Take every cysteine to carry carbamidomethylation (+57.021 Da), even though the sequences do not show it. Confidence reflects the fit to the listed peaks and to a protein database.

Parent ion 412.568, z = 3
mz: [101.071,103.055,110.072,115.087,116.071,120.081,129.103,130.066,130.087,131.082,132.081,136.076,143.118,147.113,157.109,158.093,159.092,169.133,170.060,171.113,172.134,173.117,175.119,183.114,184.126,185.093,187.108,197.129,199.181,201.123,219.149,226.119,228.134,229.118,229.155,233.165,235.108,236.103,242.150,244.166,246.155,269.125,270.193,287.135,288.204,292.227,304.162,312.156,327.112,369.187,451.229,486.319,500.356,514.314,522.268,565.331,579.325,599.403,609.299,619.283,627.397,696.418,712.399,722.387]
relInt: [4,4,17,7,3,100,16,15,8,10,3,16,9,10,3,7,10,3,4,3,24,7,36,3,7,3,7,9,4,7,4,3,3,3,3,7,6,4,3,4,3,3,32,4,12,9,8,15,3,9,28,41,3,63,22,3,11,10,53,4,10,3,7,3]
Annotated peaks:
imm F	120.081
y1-H2O	157.109
y1-NH3	158.093
y1	175.119
int(LS-H2O)	183.114
b3++	184.126
int(LS)	201.123
y3++	226.119
b2	270.193
y2-NH3	287.135
y2	304.162
y3	451.229
a4	486.319
b4	514.314
y4	522.268
a5	599.403
y5	609.299
b5	627.397
b6-H2O	696.418
y6	722.387
Best match: RLPFLSAFER
Conf.: very high, 99%
Competing matches: n/a
Modifications: none | Elemental formula: C58H90N16O14 | Measured neutral mass: 1234.682 Da | Stretches of unproven order: R1-L2

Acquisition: Organism of origin: Homo sapiens. Sample conditions: material: bladder tissue; method: LC-MS/MS, Q Exactive HF. For digestion, trypsin was used. The experiment used HCD for fragmentation.